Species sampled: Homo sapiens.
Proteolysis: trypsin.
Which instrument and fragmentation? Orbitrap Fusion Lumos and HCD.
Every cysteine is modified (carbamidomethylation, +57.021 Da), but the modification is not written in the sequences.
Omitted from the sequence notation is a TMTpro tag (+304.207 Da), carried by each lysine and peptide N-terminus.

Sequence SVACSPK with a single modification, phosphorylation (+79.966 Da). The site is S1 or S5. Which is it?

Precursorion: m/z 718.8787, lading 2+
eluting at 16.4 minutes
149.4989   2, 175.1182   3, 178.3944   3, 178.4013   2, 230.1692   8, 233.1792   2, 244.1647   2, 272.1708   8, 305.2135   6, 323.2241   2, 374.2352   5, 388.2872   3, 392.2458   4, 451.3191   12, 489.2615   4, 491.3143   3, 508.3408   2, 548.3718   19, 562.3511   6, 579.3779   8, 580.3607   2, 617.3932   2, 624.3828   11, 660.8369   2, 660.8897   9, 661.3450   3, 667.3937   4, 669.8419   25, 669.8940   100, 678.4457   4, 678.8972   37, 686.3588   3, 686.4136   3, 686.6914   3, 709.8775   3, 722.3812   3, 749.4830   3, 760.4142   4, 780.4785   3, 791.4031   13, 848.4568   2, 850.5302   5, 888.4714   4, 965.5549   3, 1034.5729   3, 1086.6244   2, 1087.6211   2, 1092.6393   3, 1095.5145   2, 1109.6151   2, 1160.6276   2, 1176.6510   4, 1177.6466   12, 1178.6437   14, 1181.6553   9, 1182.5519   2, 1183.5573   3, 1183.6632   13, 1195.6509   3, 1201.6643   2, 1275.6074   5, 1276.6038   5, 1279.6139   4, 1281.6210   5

The signal assigned to b1 at 392.2458, b2 at 491.3143 and b3 at 562.3511 is compatible with S5 and not with S1. The modification is on S5: SVACS[Phospho]PK.

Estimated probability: 0.95
Peaks accounted for: 305.21 is whole tag; 392.25 is b1; 451.32 is y1; 491.31 is b2; 548.37 is y2; 562.35 is b3; 617.39 is y3-H3PO4; 669.89 is prec-H3PO4++; 709.88 is prec-H2O++; 722.38 is b4; 791.40 is b5-H3PO4; 848.46 is y5-H3PO4